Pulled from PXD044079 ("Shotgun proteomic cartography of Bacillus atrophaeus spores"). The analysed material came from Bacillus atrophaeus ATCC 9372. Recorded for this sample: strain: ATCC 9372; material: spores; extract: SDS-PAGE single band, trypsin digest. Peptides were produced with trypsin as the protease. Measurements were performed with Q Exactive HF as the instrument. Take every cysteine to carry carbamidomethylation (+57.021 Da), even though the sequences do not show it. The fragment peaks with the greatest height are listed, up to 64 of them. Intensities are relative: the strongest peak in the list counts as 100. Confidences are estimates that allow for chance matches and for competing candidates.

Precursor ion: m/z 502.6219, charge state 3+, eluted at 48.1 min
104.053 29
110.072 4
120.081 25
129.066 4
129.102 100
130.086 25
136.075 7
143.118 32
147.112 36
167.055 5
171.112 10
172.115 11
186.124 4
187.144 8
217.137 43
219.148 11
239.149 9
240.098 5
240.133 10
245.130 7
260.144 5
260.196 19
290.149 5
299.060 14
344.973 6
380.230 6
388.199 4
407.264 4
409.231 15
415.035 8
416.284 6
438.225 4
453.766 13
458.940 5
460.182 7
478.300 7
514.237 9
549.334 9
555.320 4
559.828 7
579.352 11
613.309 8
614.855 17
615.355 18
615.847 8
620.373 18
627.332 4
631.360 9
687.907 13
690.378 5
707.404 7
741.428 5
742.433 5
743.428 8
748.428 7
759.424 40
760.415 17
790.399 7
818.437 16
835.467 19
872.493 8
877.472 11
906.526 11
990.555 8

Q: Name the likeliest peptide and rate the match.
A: {"MKQKIEQAAAFIK": "high"}

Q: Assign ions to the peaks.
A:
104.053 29 Imm-M
110.072 4 ?
120.081 25 Imm-F
129.066 4 ?
129.102 100 y1-H2O
130.086 25 y1-NH3
136.075 7 ?
143.118 32 ?
147.112 36 y1
167.055 5 ?
171.112 10 ?
172.115 11 ?
186.124 4 ?
187.144 8 ?
217.137 43 ?
219.148 11 ?
239.149 9 ?
240.098 5 ?
240.133 10 ?
245.130 7 ?
260.144 5 b2
260.196 19 y2
290.149 5 internal AAF
299.060 14 ?
344.973 6 ?
380.230 6 ?
388.199 4 b3
407.264 4 y3
409.231 15 ?
415.035 8 ?
416.284 6 ?
438.225 4 ?
453.766 13 ?
458.940 5 y12+++
460.182 7 ?
478.300 7 y4
514.237 9 ?
549.334 9 y5
555.320 4 ?
559.828 7 y10++
579.352 11 ?
613.309 8 ?
614.855 17 y11-H2O++
615.355 18 y11-NH3++
615.847 8 ?
620.373 18 y6
627.332 4 ?
631.360 9 ?
687.907 13 y12++
690.378 5 ?
707.404 7 ?
741.428 5 ?
742.433 5 ?
743.428 8 ?
748.428 7 y7
759.424 40 ?
760.415 17 ?
790.399 7 ?
818.437 16 ?
835.467 19 ?
872.493 8 ?
877.472 11 y8
906.526 11 ?
990.555 8 y9